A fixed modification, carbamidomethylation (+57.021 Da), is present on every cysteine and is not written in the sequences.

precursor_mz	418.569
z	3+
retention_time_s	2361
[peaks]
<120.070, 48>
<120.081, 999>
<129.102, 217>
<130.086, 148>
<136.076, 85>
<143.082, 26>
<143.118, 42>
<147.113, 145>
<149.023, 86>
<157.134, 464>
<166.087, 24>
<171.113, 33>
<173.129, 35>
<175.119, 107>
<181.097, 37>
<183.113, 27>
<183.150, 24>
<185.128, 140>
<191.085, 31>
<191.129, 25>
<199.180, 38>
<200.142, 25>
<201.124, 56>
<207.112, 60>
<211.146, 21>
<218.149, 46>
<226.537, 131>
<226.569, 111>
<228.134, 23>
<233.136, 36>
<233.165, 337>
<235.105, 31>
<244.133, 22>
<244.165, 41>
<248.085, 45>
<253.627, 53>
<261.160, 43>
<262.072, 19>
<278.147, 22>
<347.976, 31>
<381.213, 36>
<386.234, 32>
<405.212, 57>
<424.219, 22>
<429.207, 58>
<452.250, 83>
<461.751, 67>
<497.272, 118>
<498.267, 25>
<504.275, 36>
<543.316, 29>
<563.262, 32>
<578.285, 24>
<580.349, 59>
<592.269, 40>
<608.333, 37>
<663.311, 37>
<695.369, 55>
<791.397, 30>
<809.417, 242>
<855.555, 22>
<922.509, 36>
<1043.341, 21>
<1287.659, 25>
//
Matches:
  FIAINDKAYAK - near certain
Molecular formula: C59H92N14O16
Protein match: Alanine--glyoxylate aminotransferase family protein (CBS1_01050, A0ABX5QQ07)
Taxon: Fervidobacterium changbaicum
Annotation:
ion	m/z
imm F	120.081
y1-H2O	129.102
y1-NH3	130.086
imm Y	136.076
y1	147.113
internal IA-CO	157.134
internal IA	185.128
y2-NH3	201.124
y2	218.149
internal IN	228.134
a2	233.165
b2	261.160
y3	381.213
y7^2+	405.212
internal NDKA	429.207
y4	452.250
y8^2+	461.751
y9^2+	497.272
y5	580.349
y6	695.369
y7-H2O	791.397
y7	809.417
y8	922.509

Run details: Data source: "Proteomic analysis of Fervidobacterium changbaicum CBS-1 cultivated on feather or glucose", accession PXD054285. The origin of the sample is Fervidobacterium changbaicum. Comparative shotgun proteomics of the thermophilic bacterium Fervidobacterium changbaicum CBS-1 grown anaerobically on chicken feather or glucose as sole carbon source. Cellular proteome and exoproteome were analysed to find enzymes involved in feather keratin degradation. Sample details: strain: CBS-1; genome: CP026721. The enzyme used for digestion was trypsin. The measurements were made on Orbitrap Exploris 480.